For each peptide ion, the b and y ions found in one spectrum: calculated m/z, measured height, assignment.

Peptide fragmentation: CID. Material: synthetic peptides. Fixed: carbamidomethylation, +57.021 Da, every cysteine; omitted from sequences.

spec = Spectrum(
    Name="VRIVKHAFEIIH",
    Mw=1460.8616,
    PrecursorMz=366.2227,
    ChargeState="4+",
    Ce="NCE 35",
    msms={951.589: (1, "b8"), 866.452: (1, "y7"), 804.520: (1, "b7"), 733.483: (1, "b6"), 729.393: (1, "y6"), 658.356: (3, "y5"), 603.853: (1, "y10^2"), 597.361: (36, "b10^2"), 596.424: (6, "b5"), 547.311: (3, "y9^2"), 540.819: (36, "b9^2"), 511.287: (62, "y4"), 497.777: (15, "y8^2"), 476.298: (12, "b8^2"), 468.329: (10, "b4"), 454.938: (11, "y11^3"), 436.271: (5, "b11^3"), 433.730: (6, "y7^2"), 402.905: (100, "y10^3"), 402.764: (100, "b7^2"), 398.577: (5, "b10^3"), 382.245: (30, "y3"), 369.261: (4, "b3"), 367.245: (1, "b6^2"), 360.882: (3, "b9^3"), 332.187: (1, "y8^3"), 329.682: (12, "y5^2"), 317.868: (36, "b8^3"), 298.716: (1, "b5^2"), 289.489: (1, "y7^3"), 269.161: (22, "y2"), 268.845: (22, "b7^3"), 256.177: (10, "b2"), 256.147: (10, "y4^2"), 245.166: (5, "b6^3"), 234.668: (1, "b4^2"), 199.480: (1, "b5^3"), 185.134: (1, "b3^2"), 156.077: (39, "y1"), 135.084: (1, "y2^2")}
)

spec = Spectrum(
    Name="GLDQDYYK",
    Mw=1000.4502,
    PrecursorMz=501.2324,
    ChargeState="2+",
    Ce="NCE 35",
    msms={855.352: (11, "b7"), 831.352: (100, "y6"), 716.325: (14, "y5"), 692.289: (5, "b6"), 588.266: (10, "y4"), 529.225: (3, "b5"), 473.239: (11, "y3"), 416.180: (14, "y6^2"), 414.198: (3, "b4"), 310.176: (9, "y2"), 286.140: (8, "b3"), 171.113: (13, "b2"), 147.113: (2, "y1")}
)

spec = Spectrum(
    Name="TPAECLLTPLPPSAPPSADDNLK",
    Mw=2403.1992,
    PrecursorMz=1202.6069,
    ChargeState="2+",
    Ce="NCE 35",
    msms={1915.947: (1, "b19"), 1845.996: (1, "y18"), 1800.920: (2, "b18"), 1732.912: (5, "y17"), 1729.883: (1, "b17"), 1642.851: (1, "b16"), 1619.828: (29, "y16"), 1545.798: (2, "b15"), 1518.780: (85, "y15"), 1448.745: (35, "b14"), 1421.727: (3, "y14"), 1377.708: (4, "b13"), 1308.643: (100, "y13"), 1290.676: (6, "b12"), 1211.590: (3, "y12"), 1193.623: (2, "b11"), 1152.083: (1, "y22^2"), 1114.537: (5, "y11"), 1103.557: (1, "y21^2"), 1096.571: (44, "b10"), 1068.038: (1, "y20^2"), 1027.505: (9, "y10"), 1003.517: (1, "y19^2"), 983.487: (1, "b9"), 956.468: (64, "y9"), 923.501: (1, "y18^2"), 886.434: (14, "b8"), 859.416: (3, "y8"), 810.417: (2, "y16^2"), 785.386: (13, "b7"), 762.363: (2, "y7"), 759.894: (1, "y15^2"), 711.367: (1, "y14^2"), 675.331: (1, "y6"), 672.302: (4, "b6"), 606.299: (1, "y12^2"), 604.294: (2, "y5"), 559.218: (1, "b5"), 489.267: (2, "y4"), 399.187: (1, "b4"), 374.240: (1, "y3")}
)

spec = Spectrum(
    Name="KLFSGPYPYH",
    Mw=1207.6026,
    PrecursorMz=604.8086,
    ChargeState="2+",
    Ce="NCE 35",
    msms={1080.515: (46, "y9"), 1053.540: (100, "b9"), 967.431: (78, "y8"), 890.477: (9, "b8"), 820.362: (49, "y7"), 793.424: (71, "b7"), 733.330: (35, "y6"), 676.309: (22, "y5"), 630.361: (2, "b6"), 579.256: (6, "y4"), 540.761: (2, "y9^2"), 533.308: (13, "b5"), 527.274: (1, "b9^2"), 484.219: (2, "y8^2"), 476.287: (13, "b4"), 445.742: (4, "b8^2"), 416.193: (76, "y3"), 397.216: (1, "b7^2"), 389.255: (12, "b3"), 367.169: (1, "y6^2"), 338.658: (1, "y5^2"), 319.140: (11, "y2"), 242.186: (7, "b2")}
)

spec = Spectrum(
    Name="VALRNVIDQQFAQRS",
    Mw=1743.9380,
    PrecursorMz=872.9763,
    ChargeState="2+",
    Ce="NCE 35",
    msms={1639.903: (1, "b14"), 1483.802: (2, "b13"), 1461.756: (1, "y12"), 1355.743: (4, "b12"), 1305.655: (10, "y11"), 1284.706: (4, "b11"), 1191.612: (5, "y10"), 1137.637: (6, "b10"), 1092.543: (10, "y9"), 1009.579: (4, "b9"), 979.459: (11, "y8"), 881.520: (100, "b8"), 864.432: (67, "y7"), 823.442: (1, "y14^2"), 820.455: (20, "b14^2"), 787.924: (2, "y13^2"), 766.493: (12, "b7"), 742.404: (2, "b13^2"), 736.374: (3, "y6"), 731.381: (2, "y12^2"), 678.375: (1, "b12^2"), 653.409: (5, "b6"), 653.331: (5, "y11^2"), 642.857: (1, "b11^2"), 608.315: (6, "y5"), 596.309: (1, "y10^2"), 569.322: (1, "b10^2"), 554.341: (4, "b5"), 505.293: (1, "b9^2"), 490.233: (1, "y8^2"), 461.247: (2, "y4"), 441.264: (1, "b8^2"), 440.298: (5, "b4"), 432.720: (1, "y7^2"), 390.210: (1, "y3"), 284.197: (1, "b3"), 262.151: (1, "y2")}
)

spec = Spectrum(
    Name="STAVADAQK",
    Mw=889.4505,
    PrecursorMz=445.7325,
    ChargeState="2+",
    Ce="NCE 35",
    msms={803.426: (1, "y8"), 744.352: (10, "b8"), 702.378: (100, "y7"), 631.341: (54, "y6"), 616.294: (7, "b7"), 545.257: (6, "b6"), 532.273: (80, "y5"), 461.235: (22, "y4"), 430.230: (17, "b5"), 402.217: (5, "y8^2"), 359.193: (31, "b4"), 351.693: (14, "y7^2"), 346.208: (5, "y3"), 316.174: (1, "y6^2"), 275.171: (5, "y2"), 266.640: (1, "y5^2"), 260.124: (12, "b3"), 231.121: (1, "y4^2"), 189.087: (28, "b2"), 147.113: (6, "y1")}
)

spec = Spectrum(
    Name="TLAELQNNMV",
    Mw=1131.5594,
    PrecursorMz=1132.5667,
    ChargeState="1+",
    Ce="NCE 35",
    msms={1031.519: (1, "y9"), 1015.488: (100, "b9"), 918.435: (11, "y8"), 884.447: (15, "b8"), 847.398: (6, "y7"), 770.404: (6, "b7"), 718.355: (10, "y6"), 656.361: (9, "b6"), 605.271: (13, "y5"), 528.303: (2, "b5"), 477.213: (2, "y4"), 415.219: (1, "b4")}
)

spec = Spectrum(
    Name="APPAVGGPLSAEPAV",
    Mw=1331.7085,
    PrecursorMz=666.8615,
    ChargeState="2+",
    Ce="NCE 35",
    msms={1215.637: (4, "b14"), 1164.626: (1, "y13"), 1144.600: (1, "b13"), 1067.573: (1, "y12"), 1047.547: (100, "b12"), 996.536: (7, "y11"), 918.504: (12, "b11"), 897.468: (21, "y10"), 847.467: (9, "b10"), 840.446: (3, "y9"), 783.425: (3, "y8"), 760.435: (14, "b9"), 686.372: (1, "y7"), 647.351: (1, "b8"), 573.288: (23, "y6"), 550.298: (5, "b7"), 493.277: (3, "b6"), 486.256: (4, "y5"), 436.255: (22, "b5"), 415.219: (6, "y4"), 337.187: (6, "b4"), 286.176: (44, "y3"), 266.150: (1, "b3"), 189.123: (1, "y2")}
)

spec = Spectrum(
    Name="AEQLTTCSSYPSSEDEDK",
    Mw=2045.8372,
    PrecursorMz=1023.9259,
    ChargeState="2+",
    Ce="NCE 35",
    msms={1900.739: (1, "b17"), 1846.765: (1, "y16"), 1785.712: (1, "b16"), 1718.706: (3, "y15"), 1656.669: (1, "b15"), 1605.622: (11, "y14"), 1541.642: (3, "b14"), 1504.574: (16, "y13"), 1412.600: (1, "b13"), 1403.527: (15, "y12"), 1325.568: (2, "b12"), 1243.496: (15, "y11"), 1238.536: (1, "b11"), 1156.464: (11, "y10"), 1141.483: (19, "b10"), 1069.432: (20, "y9"), 988.407: (1, "y17^2"), 978.420: (5, "b9"), 923.886: (8, "y16^2"), 906.369: (100, "y8"), 891.388: (4, "b8"), 859.857: (2, "y15^2"), 809.316: (3, "y7"), 804.356: (3, "b7"), 803.315: (1, "y14^2"), 752.791: (1, "y13^2"), 722.284: (4, "y6"), 702.267: (1, "y12^2"), 644.325: (2, "b6"), 635.252: (2, "y5"), 622.252: (1, "y11^2"), 578.736: (1, "y10^2"), 543.277: (3, "b5"), 535.220: (1, "y9^2"), 506.209: (3, "y4"), 442.230: (2, "b4"), 391.182: (1, "y3"), 329.146: (1, "b3")}
)

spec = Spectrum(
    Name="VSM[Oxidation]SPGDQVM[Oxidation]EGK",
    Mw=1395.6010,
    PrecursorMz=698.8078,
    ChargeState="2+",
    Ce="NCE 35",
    msms={1297.540: (1, "y12"), 1250.503: (2, "b12"), 1210.508: (1, "y11"), 1193.481: (6, "b11"), 1064.439: (25, "b10"), 1063.472: (37, "y10"), 976.440: (100, "y9"), 917.403: (8, "b9"), 879.388: (8, "y8"), 822.366: (3, "y7"), 818.335: (3, "b8"), 707.339: (8, "y6"), 690.276: (70, "b7"), 649.274: (23, "y12^2"), 605.758: (29, "y11^2"), 579.281: (8, "y5"), 575.249: (1, "b6"), 532.240: (3, "y10^2"), 518.228: (1, "b5"), 488.724: (8, "y9^2"), 480.212: (16, "y4"), 421.175: (18, "b4"), 411.687: (1, "y7^2"), 334.143: (5, "b3"), 333.177: (5, "y3"), 204.134: (2, "y2")}
)

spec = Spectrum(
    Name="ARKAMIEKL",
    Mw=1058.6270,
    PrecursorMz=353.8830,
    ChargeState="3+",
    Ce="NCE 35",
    msms={800.445: (11, "b7"), 704.401: (1, "y6"), 671.402: (8, "b6"), 633.364: (7, "y5"), 558.318: (7, "b5"), 502.324: (39, "y4"), 464.773: (100, "b8^2"), 427.278: (10, "b4"), 416.752: (2, "y7^2"), 400.726: (10, "b7^2"), 389.239: (17, "y3"), 356.240: (1, "b3"), 336.205: (21, "b6^2"), 317.186: (11, "y5^2"), 279.663: (6, "b5^2"), 260.197: (11, "y2"), 251.665: (7, "y4^2"), 228.146: (5, "b2"), 214.142: (11, "b4^2"), 195.123: (1, "y3^2"), 178.624: (1, "b3^2"), 132.102: (16, "y1")}
)

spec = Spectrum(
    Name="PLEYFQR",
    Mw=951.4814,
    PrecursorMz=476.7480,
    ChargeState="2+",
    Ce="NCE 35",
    msms={855.436: (18, "y6"), 778.377: (2, "b6"), 742.352: (100, "y5"), 650.318: (2, "b5"), 613.309: (37, "y4"), 503.250: (5, "b4"), 450.246: (14, "y3"), 428.222: (1, "y6^2"), 340.187: (18, "b3"), 307.158: (1, "y4^2"), 303.178: (3, "y2"), 211.144: (23, "b2"), 175.119: (2, "y1")}
)

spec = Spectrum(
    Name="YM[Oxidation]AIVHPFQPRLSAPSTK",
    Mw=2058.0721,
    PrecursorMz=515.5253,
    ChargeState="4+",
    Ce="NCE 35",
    msms={1328.732: (1, "y12"), 1200.587: (1, "b10"), 1103.534: (1, "b9"), 1084.611: (1, "y10"), 956.991: (1, "b17^2"), 956.552: (1, "y9"), 874.994: (1, "y16^2"), 859.500: (1, "y8"), 839.475: (1, "y15^2"), 828.407: (1, "b7"), 814.424: (1, "b14^2"), 782.933: (3, "y14^2"), 778.906: (1, "b13^2"), 735.390: (1, "b12^2"), 733.399: (5, "y13^2"), 731.354: (6, "b6"), 703.398: (1, "y7"), 664.870: (39, "y12^2"), 638.329: (1, "b17^3"), 632.677: (29, "y17^3"), 616.343: (3, "y11^2"), 604.647: (3, "b16^3"), 600.797: (1, "b10^2"), 594.296: (4, "b5"), 590.314: (1, "y6"), 583.665: (100, "y16^3"), 575.636: (1, "b15^3"), 559.986: (6, "y15^3"), 552.271: (1, "b9^2"), 543.285: (4, "b14^3"), 542.809: (4, "y10^2"), 522.291: (2, "y14^3"), 519.606: (1, "b13^3"), 503.282: (2, "y5"), 495.227: (6, "b4"), 490.596: (2, "b12^3"), 489.269: (8, "y13^3"), 488.241: (2, "b8^2"), 478.780: (2, "y9^2"), 452.901: (1, "b11^3"), 443.582: (37, "y12^3"), 432.245: (1, "y4"), 430.253: (1, "y8^2"), 411.231: (1, "y11^3"), 382.143: (1, "b3"), 366.181: (4, "b6^2"), 362.208: (1, "y10^3"), 352.203: (1, "y7^2"), 335.193: (1, "y3"), 319.522: (1, "y9^3"), 311.106: (4, "b2"), 287.171: (1, "y8^3"), 252.145: (1, "y5^2"), 248.160: (1, "y2"), 168.100: (1, "y3^2"), 147.113: (1, "y1")}
)